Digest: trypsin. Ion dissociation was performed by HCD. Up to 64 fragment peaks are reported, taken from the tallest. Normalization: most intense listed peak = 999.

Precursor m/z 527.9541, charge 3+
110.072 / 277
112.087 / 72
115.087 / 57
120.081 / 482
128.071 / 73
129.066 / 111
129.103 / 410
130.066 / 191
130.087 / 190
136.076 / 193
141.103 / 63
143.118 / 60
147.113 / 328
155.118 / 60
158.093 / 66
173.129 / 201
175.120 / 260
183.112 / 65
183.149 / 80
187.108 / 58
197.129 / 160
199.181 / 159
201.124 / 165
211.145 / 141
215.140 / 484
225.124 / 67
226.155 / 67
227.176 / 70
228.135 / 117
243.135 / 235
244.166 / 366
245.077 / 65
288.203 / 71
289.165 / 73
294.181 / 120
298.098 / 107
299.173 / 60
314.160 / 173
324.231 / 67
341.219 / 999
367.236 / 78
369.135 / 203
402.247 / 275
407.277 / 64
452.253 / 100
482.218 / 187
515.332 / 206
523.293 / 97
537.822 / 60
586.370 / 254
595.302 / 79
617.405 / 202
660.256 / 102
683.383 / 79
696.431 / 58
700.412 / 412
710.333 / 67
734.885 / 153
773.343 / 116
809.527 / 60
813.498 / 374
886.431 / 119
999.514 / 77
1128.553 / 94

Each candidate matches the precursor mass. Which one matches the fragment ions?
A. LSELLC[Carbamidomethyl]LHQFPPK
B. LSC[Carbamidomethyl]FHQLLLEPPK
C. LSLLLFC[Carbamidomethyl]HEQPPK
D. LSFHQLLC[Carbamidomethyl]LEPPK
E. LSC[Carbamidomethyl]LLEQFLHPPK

B, peptide LSC[Carbamidomethyl]FHQLLLEPPK. For the b and y ions, the match counts are 5 for A, 10 for B, 5 for C, 6 for D and 5 for E.

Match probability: 99%
Peak labels: 110.07 imm. H; 120.08 imm. F; 129.10 y1-H2O; 130.09 y1-NH3; 147.11 y1; 173.13 a2; 183.11 b2-H2O; 201.12 b2; 226.16 y2-H2O; 244.17 y2; 341.22 y3; 452.25 y4-H2O; 537.82 y9^2; 696.43 y6; 734.89 y12^2; 773.34 b6; 886.43 b7; 999.51 b8
Likely interfering peptide: EILNAILNR/2 at m/z 528.31, with 175.12 y1; 243.14 b2; 289.17 y2; 402.25 y3; 515.33 y4; 586.37 y5; 700.41 y6; 813.50 y7